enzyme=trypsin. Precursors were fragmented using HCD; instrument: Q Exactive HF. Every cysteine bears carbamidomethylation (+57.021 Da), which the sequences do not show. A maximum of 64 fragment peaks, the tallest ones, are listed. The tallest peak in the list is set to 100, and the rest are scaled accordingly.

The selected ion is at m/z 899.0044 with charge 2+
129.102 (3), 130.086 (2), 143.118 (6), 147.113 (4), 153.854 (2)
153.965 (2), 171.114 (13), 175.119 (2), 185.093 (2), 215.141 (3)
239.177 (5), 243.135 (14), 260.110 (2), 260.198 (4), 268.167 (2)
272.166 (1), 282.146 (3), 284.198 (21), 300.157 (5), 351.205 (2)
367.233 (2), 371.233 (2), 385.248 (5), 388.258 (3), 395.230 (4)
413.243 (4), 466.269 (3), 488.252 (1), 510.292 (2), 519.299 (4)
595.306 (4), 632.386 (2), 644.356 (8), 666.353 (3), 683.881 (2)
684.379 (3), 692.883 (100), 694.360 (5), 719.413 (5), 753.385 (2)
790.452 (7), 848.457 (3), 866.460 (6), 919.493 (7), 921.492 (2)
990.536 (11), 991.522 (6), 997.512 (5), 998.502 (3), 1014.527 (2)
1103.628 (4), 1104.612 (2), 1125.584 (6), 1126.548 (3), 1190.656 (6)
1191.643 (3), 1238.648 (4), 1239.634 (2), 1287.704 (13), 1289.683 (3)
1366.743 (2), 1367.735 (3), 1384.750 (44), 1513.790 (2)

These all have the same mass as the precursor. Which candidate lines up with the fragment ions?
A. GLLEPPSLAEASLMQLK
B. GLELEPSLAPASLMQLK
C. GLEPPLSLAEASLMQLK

Option A: GLLEPPSLAEASLMQLK. Matching the b and y ions to the spectrum gives 20 for A, 12 for B and 13 for C.

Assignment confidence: 99%
Annotation:
ion	m/z
y1-18	129.102
y1-17	130.086
a2	143.118
y1	147.113
b2	171.114
internal PS	185.093
internal LE-28	215.141
internal LE	243.135
internal MQ	260.110
y2	260.198
internal PPS	282.146
b3	284.198
y3-17	371.233
a4	385.248
y3	388.258
b4-18	395.230
b4	413.243
internal PPSLA	466.269
b5	510.292
y4	519.299
y5	632.386
y12(2+)	644.356
y13-18(2+)	683.881
y13-17(2+)	684.379
y13(2+)	692.883
y6	719.413
y7	790.452
y8	919.493
y9	990.536
y10	1103.628
y11	1190.656
y12	1287.704
y13-18	1366.743
y13-17	1367.735
y13	1384.750
y14	1513.790